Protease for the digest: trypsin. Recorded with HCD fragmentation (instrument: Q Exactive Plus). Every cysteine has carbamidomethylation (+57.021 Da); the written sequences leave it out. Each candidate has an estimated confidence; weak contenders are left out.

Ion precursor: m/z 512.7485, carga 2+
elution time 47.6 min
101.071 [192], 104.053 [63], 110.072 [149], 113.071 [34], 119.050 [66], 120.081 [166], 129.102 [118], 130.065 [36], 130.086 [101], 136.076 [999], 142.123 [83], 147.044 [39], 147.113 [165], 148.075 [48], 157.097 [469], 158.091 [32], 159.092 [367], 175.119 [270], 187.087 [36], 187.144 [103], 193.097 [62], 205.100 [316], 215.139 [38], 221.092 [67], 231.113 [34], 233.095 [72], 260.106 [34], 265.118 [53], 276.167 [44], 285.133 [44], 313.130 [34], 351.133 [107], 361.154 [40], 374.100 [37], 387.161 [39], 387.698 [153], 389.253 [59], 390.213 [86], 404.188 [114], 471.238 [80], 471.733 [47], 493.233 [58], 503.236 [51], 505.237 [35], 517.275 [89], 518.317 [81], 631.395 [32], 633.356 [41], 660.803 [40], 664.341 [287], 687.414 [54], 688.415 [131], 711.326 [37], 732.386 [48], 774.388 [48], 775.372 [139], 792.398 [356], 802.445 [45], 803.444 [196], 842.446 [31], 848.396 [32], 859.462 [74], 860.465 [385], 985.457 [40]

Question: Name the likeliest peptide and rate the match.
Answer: TMQFLNDR
Est. probability: 99%
Not ruled out: none found

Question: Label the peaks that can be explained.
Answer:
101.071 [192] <imm(Q)>, 104.053 [63] <imm(M)>, 110.072 [149] <unassigned>, 113.071 [34] <unassigned>, 119.050 [66] <unassigned>, 120.081 [166] <imm(F)>, 129.102 [118] <unassigned>, 130.065 [36] <unassigned>, 130.086 [101] <unassigned>, 136.076 [999] <unassigned>, 142.123 [83] <unassigned>, 147.044 [39] <unassigned>, 147.113 [165] <unassigned>, 148.075 [48] <unassigned>, 157.097 [469] <unassigned>, 158.091 [32] <y1-NH3>, 159.092 [367] <unassigned>, 175.119 [270] <y1>, 187.087 [36] <unassigned>, 187.144 [103] <unassigned>, 193.097 [62] <unassigned>, 205.100 [316] <a2>, 215.139 [38] <unassigned>, 221.092 [67] <unassigned>, 231.113 [34] <unassigned>, 233.095 [72] <b2>, 260.106 [34] <unassigned>, 265.118 [53] <unassigned>, 276.167 [44] <unassigned>, 285.133 [44] <unassigned>, 313.130 [34] <unassigned>, 351.133 [107] <unassigned>, 361.154 [40] <b3>, 374.100 [37] <unassigned>, 387.161 [39] <y3-NH3>, 387.698 [153] <y6-H2O^2>, 389.253 [59] <unassigned>, 390.213 [86] <unassigned>, 404.188 [114] <y3>, 471.238 [80] <unassigned>, 471.733 [47] <unassigned>, 493.233 [58] <unassigned>, 503.236 [51] <unassigned>, 505.237 [35] <unassigned>, 517.275 [89] <y4>, 518.317 [81] <unassigned>, 631.395 [32] <unassigned>, 633.356 [41] <unassigned>, 660.803 [40] <unassigned>, 664.341 [287] <y5>, 687.414 [54] <unassigned>, 688.415 [131] <unassigned>, 711.326 [37] <unassigned>, 732.386 [48] <unassigned>, 774.388 [48] <y6-H2O>, 775.372 [139] <y6-NH3>, 792.398 [356] <y6>, 802.445 [45] <unassigned>, 803.444 [196] <unassigned>, 842.446 [31] <unassigned>, 848.396 [32] <unassigned>, 859.462 [74] <unassigned>, 860.465 [385] <unassigned>, 985.457 [40] <unassigned>

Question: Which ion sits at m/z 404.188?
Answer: The peak at m/z 404.188 is assigned to y3, which represents the last 3 residues (NDR), charge 1+.

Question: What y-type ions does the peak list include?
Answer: y1, y3, y4, y5 and y6.

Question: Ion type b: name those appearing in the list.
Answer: b2 and b3.

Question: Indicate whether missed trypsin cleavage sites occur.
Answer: There are none.